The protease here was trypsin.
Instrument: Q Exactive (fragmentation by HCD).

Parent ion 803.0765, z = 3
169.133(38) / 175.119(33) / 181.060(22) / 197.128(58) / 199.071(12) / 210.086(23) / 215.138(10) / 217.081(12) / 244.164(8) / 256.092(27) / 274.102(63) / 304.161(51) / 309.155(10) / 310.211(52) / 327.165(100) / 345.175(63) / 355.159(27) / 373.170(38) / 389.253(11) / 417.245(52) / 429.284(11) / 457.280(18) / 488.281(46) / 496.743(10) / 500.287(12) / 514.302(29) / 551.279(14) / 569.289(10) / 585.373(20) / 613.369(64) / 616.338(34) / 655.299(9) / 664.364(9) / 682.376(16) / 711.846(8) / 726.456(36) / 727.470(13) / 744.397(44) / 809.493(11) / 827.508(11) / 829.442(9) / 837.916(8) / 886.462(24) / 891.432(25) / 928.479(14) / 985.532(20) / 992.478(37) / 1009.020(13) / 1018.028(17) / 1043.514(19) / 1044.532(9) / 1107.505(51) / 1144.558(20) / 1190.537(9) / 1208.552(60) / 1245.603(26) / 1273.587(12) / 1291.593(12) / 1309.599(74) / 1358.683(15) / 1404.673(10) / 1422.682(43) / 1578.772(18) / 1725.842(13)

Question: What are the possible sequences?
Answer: ESGVPVIFGVLTTDTM[+15.9949]QQALER
Match probability: 99%
Runners-up: n/a

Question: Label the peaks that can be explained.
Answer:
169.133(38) internal VP-CO / 175.119(33) y1 / 181.060(22) ? / 197.128(58) internal VP / 199.071(12) b2-H2O / 210.086(23) ? / 215.138(10) internal LT / 217.081(12) b2 / 244.164(8) ? / 256.092(27) b3-H2O / 274.102(63) b3 / 304.161(51) y2 / 309.155(10) ? / 310.211(52) internal PVI / 327.165(100) ? / 345.175(63) a4 / 355.159(27) b4-H2O / 373.170(38) b4 / 389.253(11) ? / 417.245(52) y3 / 429.284(11) ? / 457.280(18) internal PVIF / 488.281(46) y4 / 496.743(10) y8++ / 500.287(12) ? / 514.302(29) internal PVIFG / 551.279(14) b6-H2O / 569.289(10) b6 / 585.373(20) ? / 613.369(64) internal PVIFGV / 616.338(34) y5 / 655.299(9) y11++ / 664.364(9) b7-H2O / 682.376(16) b7 / 711.846(8) y12++ / 726.456(36) ? / 727.470(13) ? / 744.397(44) y6 / 809.493(11) ? / 827.508(11) ? / 829.442(9) b8 / 837.916(8) ? / 886.462(24) b9 / 891.432(25) y7 / 928.479(14) y8-CH4SO / 985.532(20) b10 / 992.478(37) y8 / 1009.020(13) y18-H2O++ / 1018.028(17) y18++ / 1043.514(19) y9-CH4SO / 1044.532(9) ? / 1107.505(51) y9 / 1144.558(20) y10-CH4SO / 1190.537(9) y10-H2O / 1208.552(60) y10 / 1245.603(26) y11-CH4SO / 1273.587(12) ? / 1291.593(12) y11-H2O / 1309.599(74) y11 / 1358.683(15) y12-CH4SO / 1404.673(10) y12-H2O / 1422.682(43) y12 / 1578.772(18) y14 / 1725.842(13) y15

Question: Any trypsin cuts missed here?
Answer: None present.

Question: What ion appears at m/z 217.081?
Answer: m/z 217.081 is b2: the first 2 residues (ES), charge 1+.

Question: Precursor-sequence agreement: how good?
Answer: Taking 803.0773 as the calculated m/z, the error equals -1.0 ppm.

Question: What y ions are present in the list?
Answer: y1, y2, y3, y4, y5, y6, y7, y8, y9, y10, y11, y12, y14, y15 and y18.